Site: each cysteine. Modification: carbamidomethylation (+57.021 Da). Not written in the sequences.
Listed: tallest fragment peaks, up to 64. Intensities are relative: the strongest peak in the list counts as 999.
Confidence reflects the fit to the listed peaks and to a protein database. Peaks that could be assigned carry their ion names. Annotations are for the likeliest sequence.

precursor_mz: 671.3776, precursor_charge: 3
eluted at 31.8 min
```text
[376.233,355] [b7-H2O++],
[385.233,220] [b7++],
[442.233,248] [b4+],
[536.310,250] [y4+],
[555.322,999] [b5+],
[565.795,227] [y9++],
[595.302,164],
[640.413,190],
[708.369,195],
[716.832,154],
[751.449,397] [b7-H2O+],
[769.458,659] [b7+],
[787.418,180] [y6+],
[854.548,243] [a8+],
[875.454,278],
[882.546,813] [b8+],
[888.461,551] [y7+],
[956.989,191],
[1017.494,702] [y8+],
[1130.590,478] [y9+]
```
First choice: RN[Deamidated]GLLITLLETNHLFEK
ID confidence: very likely
Modifications: deamidation on N2 | Molecular formula: C91H150N24O27 | Calculated monoisotopic mass: 2011.1102 Da | Error: +0.4 ppm | Intensity explained: 84% | Bonds covered: 8 of 16 | Measured neutral mass: 2011.111 Da

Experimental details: The sample analysed here came from Arabidopsis thaliana. Experimental condition: material: rosette leaf, StrepTactin affinity eluate. Digest: trypsin. Source instrument: Q Exactive.